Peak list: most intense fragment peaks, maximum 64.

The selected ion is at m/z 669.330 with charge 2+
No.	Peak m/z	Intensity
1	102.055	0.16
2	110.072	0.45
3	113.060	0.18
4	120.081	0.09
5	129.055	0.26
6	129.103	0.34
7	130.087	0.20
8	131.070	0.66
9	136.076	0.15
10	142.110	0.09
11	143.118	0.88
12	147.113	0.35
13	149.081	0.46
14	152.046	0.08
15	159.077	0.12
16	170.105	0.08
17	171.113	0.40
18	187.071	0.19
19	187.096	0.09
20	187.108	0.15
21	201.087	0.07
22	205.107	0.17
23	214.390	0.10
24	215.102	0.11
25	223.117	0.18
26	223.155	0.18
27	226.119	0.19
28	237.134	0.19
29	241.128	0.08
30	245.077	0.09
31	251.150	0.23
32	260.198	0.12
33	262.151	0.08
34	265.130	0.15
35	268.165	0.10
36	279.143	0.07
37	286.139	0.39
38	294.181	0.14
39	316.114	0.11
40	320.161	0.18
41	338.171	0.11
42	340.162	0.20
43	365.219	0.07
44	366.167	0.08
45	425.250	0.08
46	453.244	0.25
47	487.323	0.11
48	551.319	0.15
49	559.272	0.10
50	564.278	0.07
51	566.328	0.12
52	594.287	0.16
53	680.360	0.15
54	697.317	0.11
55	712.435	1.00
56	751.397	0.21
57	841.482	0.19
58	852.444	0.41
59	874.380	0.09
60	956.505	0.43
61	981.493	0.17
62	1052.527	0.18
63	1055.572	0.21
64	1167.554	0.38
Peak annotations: 147.113 -> y1 +K; 294.181 -> y2 +F; 365.219 -> y3 +A; 551.319 -> y4 +K[+58.0055]; 680.360 -> y5 +E; 751.397 -> y6 +A; 852.444 -> y7 +T; 981.493 -> y8 +E; 1052.527 -> y9 +A; 1167.554 -> y10 +D; 171.113 -> b2 +AV; 286.139 -> b3 +D; 129.103 -> y1-18; 130.087 -> y1-17; 143.118 -> a2; 316.114 -> internal-DAE; 102.055 -> imm(E); 120.081 -> imm(F)
What it could be:
- AVDAETAEK[+58.0055]AFK (0.75)
Precursor neutral mass: 1336.645 Da

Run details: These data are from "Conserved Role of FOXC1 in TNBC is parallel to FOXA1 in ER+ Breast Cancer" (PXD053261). Sample from Homo sapiens. Sample conditions: strain: Hs578t; material: cells (chromatin lysate); health: triple-negative breast cancer; medium: DMEM/F-12 with 10% FBS; treatment: anti-FOXC1 pull-down; extract: RIME immunoprecipitation, on-bead tryptic digest. The protease here was trypsin. Fragmentation: HCD; instrument: Q Exactive HF.